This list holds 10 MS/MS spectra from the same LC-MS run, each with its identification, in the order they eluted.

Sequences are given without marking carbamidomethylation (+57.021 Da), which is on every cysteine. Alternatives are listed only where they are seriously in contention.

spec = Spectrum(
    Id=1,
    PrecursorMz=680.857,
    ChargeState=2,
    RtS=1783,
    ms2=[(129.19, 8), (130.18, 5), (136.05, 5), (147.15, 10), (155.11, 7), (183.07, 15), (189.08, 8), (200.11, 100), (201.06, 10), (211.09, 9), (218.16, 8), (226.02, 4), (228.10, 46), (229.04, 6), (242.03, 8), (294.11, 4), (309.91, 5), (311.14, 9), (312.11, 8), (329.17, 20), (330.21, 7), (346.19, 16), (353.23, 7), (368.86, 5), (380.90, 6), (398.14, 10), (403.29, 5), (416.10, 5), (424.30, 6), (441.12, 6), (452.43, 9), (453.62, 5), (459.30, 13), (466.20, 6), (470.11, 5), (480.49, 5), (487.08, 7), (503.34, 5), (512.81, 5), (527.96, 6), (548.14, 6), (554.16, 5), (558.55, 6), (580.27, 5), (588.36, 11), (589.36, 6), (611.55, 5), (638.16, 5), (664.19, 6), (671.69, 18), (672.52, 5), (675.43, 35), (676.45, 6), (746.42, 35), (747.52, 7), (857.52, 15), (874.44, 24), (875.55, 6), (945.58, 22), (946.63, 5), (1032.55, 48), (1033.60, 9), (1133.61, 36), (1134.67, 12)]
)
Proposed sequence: NLTSAQASEIQAK
ID confidence: near certain, 99%
Chemical formula: C56H97N17O22; Explained intensity: 71%; Bonds covered: 11 of 12; Protein: Catalase (katA, A0A1S1NVM4)
Explained peaks:
129.19 → y1-H2O+
147.15 → y1+
200.11 → a2+
211.09 → b2-NH3+
218.16 → y2+
228.10 → b2+
311.14 → b3-H2O+
329.17 → b3+
346.19 → y3+
398.14 → b4-H2O+
416.10 → b4+
459.30 → y4+
588.36 → y5+
589.36 → y5+ iso1
671.69 → p-H2O++
675.43 → y6+
676.45 → y6+ iso1
746.42 → y7+
747.52 → y7+ iso1
857.52 → y8-NH3+
874.44 → y8+
875.55 → y8+ iso1
945.58 → y9+
946.63 → y9+ iso1
1032.55 → y10+
1033.60 → y10+ iso1
1133.61 → y11+
1134.67 → y11+ iso1

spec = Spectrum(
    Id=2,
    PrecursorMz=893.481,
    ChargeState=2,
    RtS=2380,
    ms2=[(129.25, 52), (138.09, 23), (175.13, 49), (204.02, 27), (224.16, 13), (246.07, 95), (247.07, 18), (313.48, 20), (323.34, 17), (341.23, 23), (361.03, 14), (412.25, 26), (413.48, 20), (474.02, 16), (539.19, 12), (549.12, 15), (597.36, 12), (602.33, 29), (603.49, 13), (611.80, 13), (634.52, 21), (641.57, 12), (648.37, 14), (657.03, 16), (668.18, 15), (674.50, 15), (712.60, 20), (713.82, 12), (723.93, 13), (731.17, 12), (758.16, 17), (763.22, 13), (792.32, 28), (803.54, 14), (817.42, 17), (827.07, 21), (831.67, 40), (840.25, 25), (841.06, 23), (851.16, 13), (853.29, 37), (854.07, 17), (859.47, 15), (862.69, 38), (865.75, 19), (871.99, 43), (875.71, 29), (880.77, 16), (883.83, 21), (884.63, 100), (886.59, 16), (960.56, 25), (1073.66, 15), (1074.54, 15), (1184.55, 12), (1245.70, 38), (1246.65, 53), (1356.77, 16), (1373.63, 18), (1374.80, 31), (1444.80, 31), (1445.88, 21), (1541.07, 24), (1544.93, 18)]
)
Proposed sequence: KLVAQGDLTQEQLDAR at M+1
ID confidence: very likely, 90%
Chemical formula: C75H129N23O27; Explained intensity: 33%; Bonds covered: 12 of 15
Explained peaks:
175.13 → y1+
224.16 → b2-H2O+
246.07 → y2+
323.34 → b3-H2O+
341.23 → b3+
361.03 → y3+
412.25 → b4+
597.36 → b6+
602.33 → y5+
603.49 → y5+ iso1
712.60 → b7+
731.17 → y6+
859.47 → y7+
883.83 → p-H2O++
960.56 → y8+
1073.66 → y9+
1245.70 → y11+
1373.63 → y12+
1444.80 → y13+
1445.88 → y13+ iso1

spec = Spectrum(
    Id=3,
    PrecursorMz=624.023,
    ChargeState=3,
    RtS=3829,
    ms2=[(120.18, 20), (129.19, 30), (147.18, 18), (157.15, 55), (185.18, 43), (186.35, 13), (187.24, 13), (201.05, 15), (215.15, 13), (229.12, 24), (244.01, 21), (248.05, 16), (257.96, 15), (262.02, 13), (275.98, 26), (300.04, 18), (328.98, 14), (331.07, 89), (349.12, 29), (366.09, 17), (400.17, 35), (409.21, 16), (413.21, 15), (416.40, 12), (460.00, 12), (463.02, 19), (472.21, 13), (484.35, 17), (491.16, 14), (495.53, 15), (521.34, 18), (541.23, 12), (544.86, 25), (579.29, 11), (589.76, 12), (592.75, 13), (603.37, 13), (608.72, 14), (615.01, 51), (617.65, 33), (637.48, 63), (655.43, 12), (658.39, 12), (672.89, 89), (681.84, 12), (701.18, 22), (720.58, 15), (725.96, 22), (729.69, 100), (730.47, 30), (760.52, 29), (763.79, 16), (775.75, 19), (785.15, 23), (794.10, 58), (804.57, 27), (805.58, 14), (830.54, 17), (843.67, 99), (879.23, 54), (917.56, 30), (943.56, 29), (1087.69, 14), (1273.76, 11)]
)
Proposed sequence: IAVELAGEGLISKEEAIK
ID confidence: near certain, 99%
Chemical formula: C83H144N20O28; Explained intensity: 51%; Bonds covered: 11 of 17
Explained peaks:
129.19 → y1-H2O+
147.18 → y1+
157.15 → a2+
185.18 → b2+
331.07 → y3+
413.21 → b4+
579.29 → b6-H2O+
637.48 → y12++
672.89 → y13++
720.58 → y14-H2O++
729.69 → y14++
785.15 → y15-H2O++
794.10 → y15++
804.57 → y7+
805.58 → y7+ iso1
843.67 → y16++
879.23 → y17++
917.56 → y8+
1087.69 → y10+
1273.76 → y12+

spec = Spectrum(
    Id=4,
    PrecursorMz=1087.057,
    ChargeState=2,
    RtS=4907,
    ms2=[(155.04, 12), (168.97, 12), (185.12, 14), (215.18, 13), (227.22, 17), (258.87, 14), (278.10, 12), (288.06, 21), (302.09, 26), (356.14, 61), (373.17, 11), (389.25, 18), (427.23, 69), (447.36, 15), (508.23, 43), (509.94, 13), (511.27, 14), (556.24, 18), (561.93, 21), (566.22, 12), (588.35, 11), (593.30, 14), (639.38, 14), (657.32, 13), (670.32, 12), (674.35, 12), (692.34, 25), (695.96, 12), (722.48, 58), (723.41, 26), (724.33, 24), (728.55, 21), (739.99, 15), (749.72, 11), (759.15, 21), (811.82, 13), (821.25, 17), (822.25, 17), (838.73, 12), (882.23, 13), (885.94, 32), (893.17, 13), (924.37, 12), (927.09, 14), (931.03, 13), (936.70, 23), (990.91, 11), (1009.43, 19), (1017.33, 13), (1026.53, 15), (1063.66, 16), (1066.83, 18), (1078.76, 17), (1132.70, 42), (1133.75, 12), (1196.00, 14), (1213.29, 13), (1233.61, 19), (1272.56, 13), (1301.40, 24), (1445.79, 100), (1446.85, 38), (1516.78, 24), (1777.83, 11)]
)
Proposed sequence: TLSPEEAPDTPTIVTIGFER
ID confidence: very likely, 90%
Chemical formula: C96H153N23O34; Explained intensity: 39%; Bonds covered: 9 of 19; Protein: Argininosuccinate synthase (argG, A0A1S1P3R3)
Explained peaks:
215.18 → b2+
302.09 → b3+
508.23 → y4+
639.38 → b6-H2O+
657.32 → b6+
722.48 → y6+
723.41 → y6+ iso1
728.55 → b7+
759.15 → y14++
821.25 → y7+
936.70 → y17++
1132.70 → y10+
1133.75 → y10+ iso1
1233.61 → y11+
1445.79 → y13+
1446.85 → y13+ iso1
1516.78 → y14+

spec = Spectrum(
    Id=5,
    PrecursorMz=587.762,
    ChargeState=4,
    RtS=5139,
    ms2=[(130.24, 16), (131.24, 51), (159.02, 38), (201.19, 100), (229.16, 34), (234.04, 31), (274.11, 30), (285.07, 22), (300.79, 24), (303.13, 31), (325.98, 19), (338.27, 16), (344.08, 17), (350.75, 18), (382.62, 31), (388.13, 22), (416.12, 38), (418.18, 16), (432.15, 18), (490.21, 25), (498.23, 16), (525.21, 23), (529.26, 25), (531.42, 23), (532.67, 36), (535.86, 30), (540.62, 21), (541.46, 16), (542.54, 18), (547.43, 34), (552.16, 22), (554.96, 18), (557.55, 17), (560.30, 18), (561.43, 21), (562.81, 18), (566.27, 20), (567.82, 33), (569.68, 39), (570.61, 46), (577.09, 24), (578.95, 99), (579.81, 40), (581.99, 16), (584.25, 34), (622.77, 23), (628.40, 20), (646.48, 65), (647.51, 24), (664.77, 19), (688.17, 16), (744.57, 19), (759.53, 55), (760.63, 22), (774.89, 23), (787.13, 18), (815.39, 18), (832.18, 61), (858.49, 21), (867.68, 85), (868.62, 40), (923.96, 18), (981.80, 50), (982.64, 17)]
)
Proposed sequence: SADIDIADCLDHFAEDFHTR
ID confidence: very likely, 90%
Chemical formula: C100H146N28O36S; Explained intensity: 25%; Bonds covered: 8 of 19
Explained peaks:
131.24 → a2+
159.02 → b2+
274.11 → b3+
338.27 → y5++
560.30 → y4+
578.95 → y14+++
832.18 → y13++
858.49 → y14-H2O++ or y7-NH3+
867.68 → y14++
923.96 → y15++
981.80 → y16++

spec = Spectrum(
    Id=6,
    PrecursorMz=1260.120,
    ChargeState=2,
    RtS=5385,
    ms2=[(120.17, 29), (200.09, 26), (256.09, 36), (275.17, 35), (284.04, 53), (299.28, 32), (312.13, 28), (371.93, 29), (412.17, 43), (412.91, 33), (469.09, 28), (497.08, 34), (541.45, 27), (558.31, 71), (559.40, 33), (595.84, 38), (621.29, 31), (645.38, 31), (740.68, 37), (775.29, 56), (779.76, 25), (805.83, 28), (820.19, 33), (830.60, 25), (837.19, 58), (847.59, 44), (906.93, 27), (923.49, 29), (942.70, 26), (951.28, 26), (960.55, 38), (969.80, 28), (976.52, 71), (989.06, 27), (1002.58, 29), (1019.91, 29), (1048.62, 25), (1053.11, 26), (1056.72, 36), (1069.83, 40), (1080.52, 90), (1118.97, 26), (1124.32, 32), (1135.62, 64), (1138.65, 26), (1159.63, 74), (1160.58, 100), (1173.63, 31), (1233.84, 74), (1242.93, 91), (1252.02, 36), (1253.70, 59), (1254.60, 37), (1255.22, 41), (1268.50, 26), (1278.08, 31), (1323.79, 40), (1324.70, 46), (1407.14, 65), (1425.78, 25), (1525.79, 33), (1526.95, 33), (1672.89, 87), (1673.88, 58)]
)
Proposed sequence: SDASGTTNIFTTYLSSVSEPWKK
ID confidence: very likely, 90%
Chemical formula: C112H171N27O39; Explained intensity: 31%; Bonds covered: 7 of 22
Explained peaks:
120.17 → imm F
256.09 → b3-H2O+
275.17 → y2+
541.45 → y4-NH3+
558.31 → y4+
559.40 → y4+ iso1
830.60 → b9-NH3+
837.19 → y14++
847.59 → b9+
960.55 → y8+
976.52 → b10-H2O+
1160.58 → y10+
1323.79 → y11+
1525.79 → y13+
1526.95 → y13+ iso1
1672.89 → y14+
1673.88 → y14+ iso1

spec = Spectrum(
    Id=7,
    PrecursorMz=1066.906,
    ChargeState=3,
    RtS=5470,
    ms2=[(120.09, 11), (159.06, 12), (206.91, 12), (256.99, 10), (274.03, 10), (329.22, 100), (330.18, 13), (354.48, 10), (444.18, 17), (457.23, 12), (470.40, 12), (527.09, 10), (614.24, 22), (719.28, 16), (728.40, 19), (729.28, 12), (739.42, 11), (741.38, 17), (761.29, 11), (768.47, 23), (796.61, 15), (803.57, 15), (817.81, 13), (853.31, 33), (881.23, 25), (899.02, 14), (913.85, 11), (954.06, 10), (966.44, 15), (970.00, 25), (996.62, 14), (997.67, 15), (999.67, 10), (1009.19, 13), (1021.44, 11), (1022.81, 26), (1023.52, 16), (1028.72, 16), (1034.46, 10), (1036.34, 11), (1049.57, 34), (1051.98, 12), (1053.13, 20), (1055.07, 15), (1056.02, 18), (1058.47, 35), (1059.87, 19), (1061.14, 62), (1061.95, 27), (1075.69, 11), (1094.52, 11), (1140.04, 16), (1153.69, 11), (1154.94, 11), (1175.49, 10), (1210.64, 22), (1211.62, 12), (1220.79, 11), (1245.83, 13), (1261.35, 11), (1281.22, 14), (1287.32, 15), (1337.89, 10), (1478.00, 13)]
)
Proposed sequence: GAAEGDRVAGPIGGIVGGAVGGAVGGVNGVLGIDPGR
ID confidence: very likely, 90%
Chemical formula: C136H228N44O45; Explained intensity: 36%; Bonds covered: 9 of 36; Protein: Uncharacterized protein (BK022_14800, A0A1S1P2Z8)
Explained peaks:
329.22 → y3+ or b4+
444.18 → y4+
614.24 → y6+
728.40 → a8+
739.42 → b17++ or b8-NH3+
803.57 → b19++
853.31 → b20++
997.67 → y10+
1023.52 → b25++
1051.98 → b26++
1053.13 → y25++
1061.14 → p-H2O+++
1094.52 → b12+
1153.69 → y12+
1210.64 → y13+
1211.62 → y13+ iso1

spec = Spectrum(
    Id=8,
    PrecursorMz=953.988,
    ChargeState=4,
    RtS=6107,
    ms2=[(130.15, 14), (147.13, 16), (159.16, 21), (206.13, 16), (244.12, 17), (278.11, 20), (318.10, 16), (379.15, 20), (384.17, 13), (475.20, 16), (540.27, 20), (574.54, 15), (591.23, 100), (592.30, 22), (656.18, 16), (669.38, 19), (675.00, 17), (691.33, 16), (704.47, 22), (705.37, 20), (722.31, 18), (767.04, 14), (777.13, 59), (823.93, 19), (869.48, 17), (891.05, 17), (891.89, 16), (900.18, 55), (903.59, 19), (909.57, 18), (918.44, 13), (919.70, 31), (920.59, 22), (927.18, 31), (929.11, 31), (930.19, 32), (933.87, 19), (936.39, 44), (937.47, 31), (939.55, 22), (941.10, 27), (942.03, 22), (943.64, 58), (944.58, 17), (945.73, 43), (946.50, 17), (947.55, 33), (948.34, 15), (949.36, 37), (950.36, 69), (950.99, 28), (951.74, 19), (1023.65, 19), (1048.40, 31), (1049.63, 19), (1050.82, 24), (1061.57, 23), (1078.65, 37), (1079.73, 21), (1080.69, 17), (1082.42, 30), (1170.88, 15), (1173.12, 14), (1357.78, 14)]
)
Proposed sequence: TAALELATHGITVNCISPGYVWTPLVESQIPDTMK
ID confidence: very likely, 90%
Chemical formula: C170H270N42O53S2; Explained intensity: 32%; Bonds covered: 12 of 34
Explained peaks:
130.15 → y1-NH3+
147.13 → y1+
159.16 → imm W
244.12 → b3+
278.11 → y2+
379.15 → y3+
574.54 → y10++
591.23 → y5+
592.30 → y5+ iso1
704.47 → y6+
777.13 → b15++
919.70 → y8+
920.59 → y8+ iso1
947.55 → b10-H2O+
1048.40 → y9+
1078.65 → b11+
1079.73 → b11+ iso1
1357.78 → y12+

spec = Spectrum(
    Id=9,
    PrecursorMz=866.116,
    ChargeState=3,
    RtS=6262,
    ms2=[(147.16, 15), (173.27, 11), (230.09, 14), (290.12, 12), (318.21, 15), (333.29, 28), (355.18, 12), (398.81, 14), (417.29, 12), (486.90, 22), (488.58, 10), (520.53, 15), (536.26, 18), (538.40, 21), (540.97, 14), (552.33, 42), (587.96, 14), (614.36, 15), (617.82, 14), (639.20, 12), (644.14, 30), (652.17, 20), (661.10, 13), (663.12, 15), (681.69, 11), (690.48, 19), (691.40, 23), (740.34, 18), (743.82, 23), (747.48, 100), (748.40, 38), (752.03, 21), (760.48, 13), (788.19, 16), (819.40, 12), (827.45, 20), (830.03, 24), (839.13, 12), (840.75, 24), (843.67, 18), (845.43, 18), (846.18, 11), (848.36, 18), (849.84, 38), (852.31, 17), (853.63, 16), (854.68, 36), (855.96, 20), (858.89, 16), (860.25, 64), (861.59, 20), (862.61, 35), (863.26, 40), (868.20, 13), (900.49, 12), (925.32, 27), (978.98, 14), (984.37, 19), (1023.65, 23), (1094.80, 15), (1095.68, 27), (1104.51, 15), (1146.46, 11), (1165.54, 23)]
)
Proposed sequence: MWGDKTVIGDVTQAAYLGPFLWK
ID confidence: near certain, 99%
Chemical formula: C123H182N28O32S; Explained intensity: 31%; Bonds covered: 8 of 22
Explained peaks:
147.16 → y1+
290.12 → a2+
318.21 → b2+
333.29 → y2+
552.33 → b10++
690.48 → y5+
691.40 → a6+
747.48 → y6+
748.40 → y6+ iso1
752.03 → b14++
860.25 → p-H2O+++
1023.65 → y8+
1094.80 → y9+

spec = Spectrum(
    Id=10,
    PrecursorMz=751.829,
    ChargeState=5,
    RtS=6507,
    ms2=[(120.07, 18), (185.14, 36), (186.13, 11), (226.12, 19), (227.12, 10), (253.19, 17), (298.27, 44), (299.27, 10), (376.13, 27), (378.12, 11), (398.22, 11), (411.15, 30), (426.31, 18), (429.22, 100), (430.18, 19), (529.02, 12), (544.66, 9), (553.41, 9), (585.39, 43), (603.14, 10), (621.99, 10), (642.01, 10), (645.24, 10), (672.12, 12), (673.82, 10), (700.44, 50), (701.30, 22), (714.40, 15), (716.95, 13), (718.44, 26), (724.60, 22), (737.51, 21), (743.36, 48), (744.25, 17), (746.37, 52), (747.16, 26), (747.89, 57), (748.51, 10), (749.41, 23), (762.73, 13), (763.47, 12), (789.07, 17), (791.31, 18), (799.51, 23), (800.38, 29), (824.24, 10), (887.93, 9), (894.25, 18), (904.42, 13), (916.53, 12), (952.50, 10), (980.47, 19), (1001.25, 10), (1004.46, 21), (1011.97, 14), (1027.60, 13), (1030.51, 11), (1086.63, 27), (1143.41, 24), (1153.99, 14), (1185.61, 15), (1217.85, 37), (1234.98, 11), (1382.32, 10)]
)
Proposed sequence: IALIGAGQIGGTLAHLAGLKELGDVVLFDIVDGVPQGK
ID confidence: very likely, 90%
Chemical formula: C171H284N44O50; Explained intensity: 33%; Bonds covered: 9 of 37; Protein: Malate dehydrogenase (mdh, A9W386)
Explained peaks:
120.07 → imm F
185.14 → b2+
298.27 → b3+
411.15 → b4+ or y4-H2O+
429.22 → y4+
430.18 → y4+ iso1
585.39 → y6+
700.44 → y7+
701.30 → y7+ iso1
724.60 → b8+
748.51 → p-H2O^5
799.51 → y8+
1027.60 → y10+
1234.98 → b26++

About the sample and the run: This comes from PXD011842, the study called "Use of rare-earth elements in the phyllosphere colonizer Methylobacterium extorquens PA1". The sample originates from Methylorubrum extorquens PA1. Experimental condition: strain: PA1; material: bacterial cells; setting: in planta (Arabidopsis thaliana phyllosphere). The enzyme used for digestion was trypsin. Acquisition details: instrument Orbitrap Fusion, fragmentation HCD. Expect fragment mass errors of up to 0.5 m/z.